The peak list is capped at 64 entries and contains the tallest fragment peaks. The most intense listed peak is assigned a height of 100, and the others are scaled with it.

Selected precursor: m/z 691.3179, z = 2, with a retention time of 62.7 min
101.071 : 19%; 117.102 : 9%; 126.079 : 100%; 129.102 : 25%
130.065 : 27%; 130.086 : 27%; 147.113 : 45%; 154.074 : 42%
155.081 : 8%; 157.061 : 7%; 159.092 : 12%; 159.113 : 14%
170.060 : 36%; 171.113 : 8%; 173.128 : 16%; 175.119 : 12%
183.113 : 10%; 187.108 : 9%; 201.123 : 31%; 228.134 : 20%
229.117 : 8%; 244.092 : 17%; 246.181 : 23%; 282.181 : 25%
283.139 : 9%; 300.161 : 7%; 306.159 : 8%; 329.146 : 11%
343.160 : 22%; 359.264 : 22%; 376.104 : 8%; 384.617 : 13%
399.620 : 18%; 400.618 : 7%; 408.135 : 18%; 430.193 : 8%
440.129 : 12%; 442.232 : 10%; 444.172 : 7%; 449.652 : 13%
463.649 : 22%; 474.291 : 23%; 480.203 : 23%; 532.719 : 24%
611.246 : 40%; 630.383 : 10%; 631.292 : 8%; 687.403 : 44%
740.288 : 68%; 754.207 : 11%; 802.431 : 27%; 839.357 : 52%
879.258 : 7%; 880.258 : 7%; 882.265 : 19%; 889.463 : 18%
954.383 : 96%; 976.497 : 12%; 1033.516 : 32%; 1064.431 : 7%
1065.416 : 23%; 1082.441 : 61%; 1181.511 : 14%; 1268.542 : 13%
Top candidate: LSVQDVEMC(pam)MR 0.90
Modified residues: propionamide on C9 | Theoretical neutral mass: 1380.6200 Da | Intensity explained: 41% | Cleavages seen: 10 of 10 | Protein match: Dipeptidase (PBR_2039, D8DWK5) | Species: Segatella baroniae | Order not shown by the fragments: none
Marked peaks:
  954.383 y7
  740.288 y5
  1082.441 y8
  839.357 y6
  611.246 y4
  201.123 b2
  282.181 b3-H2O
  532.719 y8-H2O(2+)
  480.203 y3
  1065.416 y8-NH3
  343.160 int(VQD)
  101.071 Imm-Q
  173.128 a2
  1181.511 y9
  1268.542 y10
  175.119 y1
  183.113 b2-H2O
  442.232 int(VQDV)
  306.159 y2
  430.193 int(SVQD)
  1064.431 y8-H2O

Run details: The sample derives from Segatella baroniae B14. Sample conditions: strain: B14; material: cells; medium: M2-B. Peptides were produced with trypsin as the protease. Fragmentation: HCD; instrument: Q Exactive HF.